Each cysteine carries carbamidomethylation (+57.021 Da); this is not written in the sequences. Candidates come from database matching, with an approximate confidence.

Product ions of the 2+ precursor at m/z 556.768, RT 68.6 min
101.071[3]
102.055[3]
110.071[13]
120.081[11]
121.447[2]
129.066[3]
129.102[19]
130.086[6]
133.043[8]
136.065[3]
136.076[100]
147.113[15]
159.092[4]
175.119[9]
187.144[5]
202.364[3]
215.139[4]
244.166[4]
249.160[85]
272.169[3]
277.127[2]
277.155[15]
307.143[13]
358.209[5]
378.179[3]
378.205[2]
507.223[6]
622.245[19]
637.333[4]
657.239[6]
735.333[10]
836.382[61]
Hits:
1. YITLDEACK | confident, 99%
Share of listed intensity explained: 84%
Bonds covered: 7 of 8
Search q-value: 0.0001
Measured neutral mass: 1111.521 Da
Order not fixed by the main ion series: Y1-I2
Annotated peaks:
ion	m/z
imm. Y	136.076
a2	249.160
y7	836.382
y5	622.245
y1-H2O	129.102
b2	277.155
y1	147.113
y2	307.143
y6	735.333
imm. C(cam)	133.043
y1-NH3	130.086
y4	507.223
internal IT-CO	187.144
internal IT	215.139
imm. E	102.055
y3	378.179
b3	378.205

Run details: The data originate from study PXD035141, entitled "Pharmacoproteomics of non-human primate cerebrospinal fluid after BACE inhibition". Origin (species): Macaca mulatta. Recorded for this sample: material: cerebrospinal fluid. Proteins were digested with trypsin. The instrument in this experiment was Q Exactive; ions were fragmented by HCD.